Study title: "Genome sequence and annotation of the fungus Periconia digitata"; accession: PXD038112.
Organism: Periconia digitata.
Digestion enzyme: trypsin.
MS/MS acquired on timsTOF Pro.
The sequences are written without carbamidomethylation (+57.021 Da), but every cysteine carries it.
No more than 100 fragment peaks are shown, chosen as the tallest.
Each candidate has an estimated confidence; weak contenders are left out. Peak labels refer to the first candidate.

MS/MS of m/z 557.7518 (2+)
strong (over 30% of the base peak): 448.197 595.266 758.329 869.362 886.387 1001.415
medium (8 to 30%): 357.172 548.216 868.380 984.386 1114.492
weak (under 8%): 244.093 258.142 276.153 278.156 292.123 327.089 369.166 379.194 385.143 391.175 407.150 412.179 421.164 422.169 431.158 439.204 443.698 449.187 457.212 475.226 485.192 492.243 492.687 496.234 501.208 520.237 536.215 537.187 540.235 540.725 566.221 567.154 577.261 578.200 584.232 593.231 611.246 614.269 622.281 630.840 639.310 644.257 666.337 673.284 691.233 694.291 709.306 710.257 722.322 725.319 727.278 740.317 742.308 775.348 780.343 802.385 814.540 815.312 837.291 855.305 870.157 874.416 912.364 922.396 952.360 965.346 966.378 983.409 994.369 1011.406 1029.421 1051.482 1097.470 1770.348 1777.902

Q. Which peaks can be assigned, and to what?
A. {"276.153": "y(2)", "391.175": "y(3)", "448.197": "y(4)", "595.266": "y(5)", "758.329": "y(6)", "886.387": "y(7)", "443.698": "y(7)^2", "1001.415": "y(8)", "501.208": "y(8)^2", "357.172": "b(3)", "520.237": "b(4)", "258.142": "y(2)-H2O", "577.261": "y(5)-H2O", "740.317": "y(6)-H2O", "868.380": "y(7)-H2O", "869.362": "y(7)-NH3", "983.409": "y(8)-H2O", "984.386": "y(8)-NH3", "492.243": "a(4)", "1114.492": "parent", "244.093": "int DQ", "407.150": "int DQY"}

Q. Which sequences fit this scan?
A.
1) LDQYFGDEK | 99%

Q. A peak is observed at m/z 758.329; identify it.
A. m/z 758.329 is y(6): the last 6 residues (YFGDEK), charge 1+.

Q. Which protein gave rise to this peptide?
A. Uncharacterized protein (PDIGIT_LOCUS8243, A0A9W4XRS5), residues 174 to 182.